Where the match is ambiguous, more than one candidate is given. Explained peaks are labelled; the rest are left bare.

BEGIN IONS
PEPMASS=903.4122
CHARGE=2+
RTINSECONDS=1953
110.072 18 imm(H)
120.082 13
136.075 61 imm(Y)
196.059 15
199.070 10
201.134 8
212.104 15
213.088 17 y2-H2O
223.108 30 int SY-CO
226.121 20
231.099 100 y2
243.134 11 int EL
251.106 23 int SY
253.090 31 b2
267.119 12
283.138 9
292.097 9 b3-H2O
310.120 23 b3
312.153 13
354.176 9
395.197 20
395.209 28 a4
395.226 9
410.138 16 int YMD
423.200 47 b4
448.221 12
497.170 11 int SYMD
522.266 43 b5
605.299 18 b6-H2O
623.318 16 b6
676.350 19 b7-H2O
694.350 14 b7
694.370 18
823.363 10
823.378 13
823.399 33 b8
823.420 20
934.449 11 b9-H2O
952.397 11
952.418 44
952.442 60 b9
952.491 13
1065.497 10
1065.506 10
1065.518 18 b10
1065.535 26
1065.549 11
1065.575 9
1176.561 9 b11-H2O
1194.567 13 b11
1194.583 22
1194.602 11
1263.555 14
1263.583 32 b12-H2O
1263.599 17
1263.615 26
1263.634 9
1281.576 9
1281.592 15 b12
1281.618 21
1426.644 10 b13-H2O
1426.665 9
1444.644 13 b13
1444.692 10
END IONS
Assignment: HDGIVTAEELESYMDP (prob. 99%)
Modified residues: none
Elemental formula: C77H116N18O30S
Error: +15.1 ppm
Explained intensity: 60%
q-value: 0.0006
Source protein: 45 kDa calcium-binding protein (SDF4, Q9BRK5)
Location: 294-309
Precursor neutral mass: 1804.810 Da
Order taken from the database: H1-D2, D15-P16

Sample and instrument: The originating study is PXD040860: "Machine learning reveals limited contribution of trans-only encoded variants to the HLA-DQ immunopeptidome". organism=Homo sapiens. Sample conditions: run type: fraction series; strain: IHW09060; material: HLA-homozygous B lymphoblastoid cells; medium: RPMI with 15% fetal bovine serum and sodium pyruvate; extract: HLA-DQ-bound peptides (SPVL3 antibody affinity eluate); fraction: RP-HPLC fraction 24. Data were acquired on peptides that had not been treated with a protease. Mass spectrometer used: TripleTOF 5600.